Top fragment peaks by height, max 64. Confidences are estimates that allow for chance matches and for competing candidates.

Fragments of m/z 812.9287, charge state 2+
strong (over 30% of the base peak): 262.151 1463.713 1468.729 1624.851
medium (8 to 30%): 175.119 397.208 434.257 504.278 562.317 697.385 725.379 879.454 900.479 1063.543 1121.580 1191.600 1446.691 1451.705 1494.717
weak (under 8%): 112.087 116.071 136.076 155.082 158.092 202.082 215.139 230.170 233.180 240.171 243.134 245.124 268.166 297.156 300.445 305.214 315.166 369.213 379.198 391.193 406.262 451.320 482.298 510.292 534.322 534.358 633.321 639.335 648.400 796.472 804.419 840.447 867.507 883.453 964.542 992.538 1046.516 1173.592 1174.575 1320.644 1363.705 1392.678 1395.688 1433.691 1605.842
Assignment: [TMTpro]-EQYPGIEIESR - 0.99
Chemical formula: C65[13C]7H114N16[15N]2O24; Calculated mass: 1623.8429 Da; Bond coverage: 9 of 10; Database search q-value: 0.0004; Observed mass: 1623.843 Da
Peak annotations: {"175.119": "y1", "262.151": "y2", "391.193": "y3", "504.278": "y4", "633.321": "y5", "900.479": "y8", "1063.543": "y9", "1191.600": "y10", "434.257": "b1", "562.317": "b2", "725.379": "b3", "879.454": "b5", "992.538": "b6", "1121.580": "b7", "1363.705": "b9", "158.092": "y1-NH3", "245.124": "y2-NH3", "883.453": "y8-NH3", "1046.516": "y9-NH3", "1173.592": "y10-H2O", "1174.575": "y10-NH3", "406.262": "a1", "534.322": "a2", "697.385": "a3", "964.542": "a6", "804.419": "p-NH3 2+", "1624.851": "p", "268.166": "int(PGI)", "397.208": "int(PGIE)", "510.292": "int(PGIEI)", "639.335": "int(PGIEIE)", "112.087": "Imm-R-NH3", "136.076": "Imm-Y", "305.214": "intact tag"}

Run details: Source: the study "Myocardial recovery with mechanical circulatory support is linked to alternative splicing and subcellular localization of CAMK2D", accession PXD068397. The sample originates from Homo sapiens. The digesting enzyme was trypsin. Mass spectrometer: Q Exactive HF-X. Peaks come from MaxQuant's processed lists, in which most multiply charged fragments are given as 1+.